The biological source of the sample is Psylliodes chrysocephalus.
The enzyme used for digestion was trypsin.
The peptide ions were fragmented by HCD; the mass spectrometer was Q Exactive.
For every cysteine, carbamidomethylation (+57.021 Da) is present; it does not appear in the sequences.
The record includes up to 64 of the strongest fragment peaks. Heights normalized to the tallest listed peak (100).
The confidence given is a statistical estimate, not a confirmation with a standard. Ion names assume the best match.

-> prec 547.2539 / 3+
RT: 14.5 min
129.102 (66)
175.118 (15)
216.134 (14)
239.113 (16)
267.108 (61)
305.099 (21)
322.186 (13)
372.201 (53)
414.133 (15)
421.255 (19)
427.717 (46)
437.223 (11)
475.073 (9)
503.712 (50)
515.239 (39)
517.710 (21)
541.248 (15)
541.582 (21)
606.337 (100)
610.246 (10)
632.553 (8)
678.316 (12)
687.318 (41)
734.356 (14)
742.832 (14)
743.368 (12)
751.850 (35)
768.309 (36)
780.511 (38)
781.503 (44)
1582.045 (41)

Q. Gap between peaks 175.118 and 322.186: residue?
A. The residue mass of phenylalanine (F) is 147.068, which matches the gap of 147.068.

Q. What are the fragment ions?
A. 175.118 -> y1+; 322.186 -> y2+; 421.255 -> y3+; 606.337 -> y5+; 372.201 -> y6++; 687.318 -> y11++; 751.850 -> y12++; 267.108 -> b2+; 768.309 -> b6+; 517.710 -> b8++; 610.246 -> b10++; 427.717 -> y7-H2O++; 678.316 -> y11-H2O++; 742.832 -> y12-H2O++; 239.113 -> a2+; 541.248 -> precursor-H2O+++; 541.582 -> precursor-NH3+++

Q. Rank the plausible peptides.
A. {"HEEKEDEHGQVFR": 0.99}

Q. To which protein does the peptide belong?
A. SHSP domain-containing protein (PSYICH_LOCUS12577, A0A9P0D5B1), residues 109 to 121.

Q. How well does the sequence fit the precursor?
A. The calculated value is m/z 547.2535, and the resulting error is +0.7 ppm.